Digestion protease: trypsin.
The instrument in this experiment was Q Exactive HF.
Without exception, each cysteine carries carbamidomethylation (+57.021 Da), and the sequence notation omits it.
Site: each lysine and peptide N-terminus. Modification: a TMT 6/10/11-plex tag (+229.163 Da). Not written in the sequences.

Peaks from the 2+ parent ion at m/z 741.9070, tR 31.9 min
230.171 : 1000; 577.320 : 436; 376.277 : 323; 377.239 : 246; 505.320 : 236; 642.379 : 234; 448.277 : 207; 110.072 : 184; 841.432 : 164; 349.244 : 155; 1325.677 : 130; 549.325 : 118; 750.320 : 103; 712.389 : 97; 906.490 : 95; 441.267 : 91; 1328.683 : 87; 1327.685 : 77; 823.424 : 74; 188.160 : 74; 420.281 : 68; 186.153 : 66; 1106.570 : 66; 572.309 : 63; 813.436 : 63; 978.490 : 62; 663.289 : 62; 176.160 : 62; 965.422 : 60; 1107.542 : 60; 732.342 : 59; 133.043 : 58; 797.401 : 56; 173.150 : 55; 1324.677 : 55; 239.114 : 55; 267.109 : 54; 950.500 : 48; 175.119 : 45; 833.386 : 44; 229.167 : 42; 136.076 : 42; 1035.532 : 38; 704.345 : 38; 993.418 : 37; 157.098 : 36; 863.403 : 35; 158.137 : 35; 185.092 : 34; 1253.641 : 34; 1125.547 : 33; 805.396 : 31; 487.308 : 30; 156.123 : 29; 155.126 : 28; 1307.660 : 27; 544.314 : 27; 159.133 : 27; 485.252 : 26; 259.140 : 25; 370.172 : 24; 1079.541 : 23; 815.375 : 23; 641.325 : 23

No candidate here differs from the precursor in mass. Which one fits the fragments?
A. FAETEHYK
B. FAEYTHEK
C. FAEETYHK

The answer is FAEYTHEK, option B. Matching the b and y ions to the spectrum gives 8 for A, 12 for B and 8 for C.

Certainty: secure, 99%
Peaks accounted for: [(110.072, "Imm-H"), (136.076, "Imm-Y"), (230.171, "tag ion"), (239.114, "TH internal"), (267.109, "HE internal"), (349.244, "a1"), (376.277, "y1"), (377.239, "b1"), (420.281, "a2"), (448.277, "b2"), (487.308, "y2-H2O"), (505.320, "y2"), (549.325, "a3"), (577.320, "b3"), (642.379, "y3"), (813.436, "a5"), (823.424, "b5-H2O"), (841.432, "b5"), (906.490, "y5"), (950.500, "a6"), (978.490, "b6"), (1035.532, "y6"), (1079.541, "a7"), (1106.570, "y7"), (1107.542, "b7")]